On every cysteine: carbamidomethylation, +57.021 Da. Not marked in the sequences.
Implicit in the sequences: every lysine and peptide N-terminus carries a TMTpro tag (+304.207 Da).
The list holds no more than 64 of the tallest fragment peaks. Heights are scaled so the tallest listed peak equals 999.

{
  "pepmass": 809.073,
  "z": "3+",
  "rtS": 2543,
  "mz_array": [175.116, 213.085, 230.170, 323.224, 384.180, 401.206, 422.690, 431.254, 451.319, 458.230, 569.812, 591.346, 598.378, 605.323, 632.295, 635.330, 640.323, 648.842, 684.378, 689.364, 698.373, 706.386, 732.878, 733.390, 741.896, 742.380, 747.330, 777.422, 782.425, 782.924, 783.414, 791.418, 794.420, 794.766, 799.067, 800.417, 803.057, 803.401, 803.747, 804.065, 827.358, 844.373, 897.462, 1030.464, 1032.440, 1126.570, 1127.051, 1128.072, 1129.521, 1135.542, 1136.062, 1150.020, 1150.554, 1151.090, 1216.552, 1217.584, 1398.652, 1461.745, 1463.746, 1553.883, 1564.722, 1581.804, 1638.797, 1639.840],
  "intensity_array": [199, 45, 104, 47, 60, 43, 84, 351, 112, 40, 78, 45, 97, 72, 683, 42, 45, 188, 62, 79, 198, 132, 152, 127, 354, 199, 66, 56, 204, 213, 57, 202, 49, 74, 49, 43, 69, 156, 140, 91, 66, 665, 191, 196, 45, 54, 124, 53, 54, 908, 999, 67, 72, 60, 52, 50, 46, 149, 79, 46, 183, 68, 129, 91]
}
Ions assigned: 175.116 y_1 | 213.085 PD internal | 323.224 b_3++ | 384.180 y_3-NH3 | 401.206 y_3 | 422.690 y_8++ | 431.254 b_5++ | 458.230 y_4 | 569.812 b_7++ | 605.323 b_8++ | 632.295 y_6 | 640.323 b_9-NH3++ | 648.842 b_9++ | 689.364 b_10-H2O++ | 698.373 b_10++ | 732.878 b_11-H2O++ | 733.390 b_11-NH3++ | 741.896 b_11++ | 747.330 y_7 | 782.425 b_12-H2O++ | 782.924 b_12-NH3++ | 791.418 b_12++ | 803.057 prec-H2O+++ | 803.401 prec-NH3+++ | 827.358 y_8-NH3 | 844.373 y_8 | 897.462 b_14++ | 1030.464 y_10 | 1129.521 y_11 | 1216.552 y_12 | 1564.722 y_15
Hits:
  ALRTDYNASVSVPDSSGPER 99%
PTMs: only the fixed ones; Chemical formula: C96[13C]7H166N28[15N]2O37; Theoretical neutral mass: 2424.2206 Da; Explained intensity: 54%; Bonds covered: 13 of 19; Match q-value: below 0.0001; Observed mass: 2424.197 Da

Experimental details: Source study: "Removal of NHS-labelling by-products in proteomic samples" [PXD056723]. Organisms in this study: Homo sapiens and Bos taurus. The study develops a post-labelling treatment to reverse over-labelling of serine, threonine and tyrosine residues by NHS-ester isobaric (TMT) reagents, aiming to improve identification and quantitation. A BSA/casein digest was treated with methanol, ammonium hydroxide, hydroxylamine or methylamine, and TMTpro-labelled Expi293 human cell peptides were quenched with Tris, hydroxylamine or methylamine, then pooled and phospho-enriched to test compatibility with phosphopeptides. Experimental condition: strain: Expi293; material: cell line tryptic peptides; treatment: Tris quench. Digestion: trypsin. Instrument: Orbitrap Ascend, HCD.